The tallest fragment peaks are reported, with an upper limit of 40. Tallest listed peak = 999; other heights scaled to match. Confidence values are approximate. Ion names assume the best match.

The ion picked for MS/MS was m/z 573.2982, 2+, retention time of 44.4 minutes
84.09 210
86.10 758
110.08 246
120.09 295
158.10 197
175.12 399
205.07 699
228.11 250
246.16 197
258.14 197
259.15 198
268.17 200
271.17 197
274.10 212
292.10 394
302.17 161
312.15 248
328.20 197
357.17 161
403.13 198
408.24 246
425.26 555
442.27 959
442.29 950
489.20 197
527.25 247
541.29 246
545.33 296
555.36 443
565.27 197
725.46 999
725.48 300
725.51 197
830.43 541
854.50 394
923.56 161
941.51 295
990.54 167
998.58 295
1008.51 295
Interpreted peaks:
  175.12 y1 +R
  442.27 y4 +PGL
  555.36 y5 +I
  725.46 y7 +GL
  854.50 y8 +E
  941.51 y9 +S
  998.58 y10 +G
  205.07 b2 +M[Oxidation]G
  292.10 b3 +S
  271.17 y2-NH3
  328.20 y3-NH3
  425.26 y4-NH3
  923.56 y9-H2O
  403.13 b4-H2O
  527.25 b6-CH4SO
  541.29 p-CH4SO 2+
  268.17 int(IPG)
  274.10 int(GSE)
ID: M[Oxidation]GSEGLIPGLR [0.99]
PTMs: oxidation on M1
Calculated mass: 1144.5910 Da
Protein: Small ribosomal subunit protein uS14 (rpsZ, P56021)
Residues: 47-57
Organism: Helicobacter pylori

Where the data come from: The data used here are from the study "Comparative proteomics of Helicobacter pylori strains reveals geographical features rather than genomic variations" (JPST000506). Conditions of this sample: organism: Helicobacter pylori. The protease used was trypsin.